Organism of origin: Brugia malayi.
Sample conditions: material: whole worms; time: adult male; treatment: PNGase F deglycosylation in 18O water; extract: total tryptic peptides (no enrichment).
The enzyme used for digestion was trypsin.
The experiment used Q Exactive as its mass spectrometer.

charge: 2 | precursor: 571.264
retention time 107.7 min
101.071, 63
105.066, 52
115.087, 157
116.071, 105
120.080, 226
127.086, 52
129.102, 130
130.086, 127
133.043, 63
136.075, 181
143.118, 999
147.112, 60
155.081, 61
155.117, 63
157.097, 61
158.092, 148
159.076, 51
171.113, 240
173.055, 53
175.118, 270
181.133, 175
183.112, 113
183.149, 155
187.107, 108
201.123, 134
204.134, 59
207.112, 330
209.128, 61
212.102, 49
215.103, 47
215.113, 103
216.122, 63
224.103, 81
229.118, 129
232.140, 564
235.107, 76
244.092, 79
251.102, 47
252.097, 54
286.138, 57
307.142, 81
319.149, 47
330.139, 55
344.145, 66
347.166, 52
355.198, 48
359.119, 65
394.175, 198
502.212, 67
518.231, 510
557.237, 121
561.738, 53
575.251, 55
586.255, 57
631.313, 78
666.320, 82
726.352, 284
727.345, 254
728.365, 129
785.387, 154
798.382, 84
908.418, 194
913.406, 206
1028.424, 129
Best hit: LDDAGIYSC[+57.0215]K
Posterior probability: 99%
Elemental formula: C48H76N12O18S
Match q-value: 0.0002
Residues the ladder does not order: G5-I6
Peak annotations:
y(1) 147.112
y(2) 307.142
y(3) 394.175
y(4) 557.237
y(6) 727.345
y(7) 798.382
y(8) 913.406
y(9) 1028.424
b(2) 229.118
b(3) 344.145
y(1)-H2O 129.102
y(1)-NH3 130.086
a(2) 201.123
internal DAG 244.092
internal DDAG 359.119
immonium C(cam) 133.043
immonium Y 136.075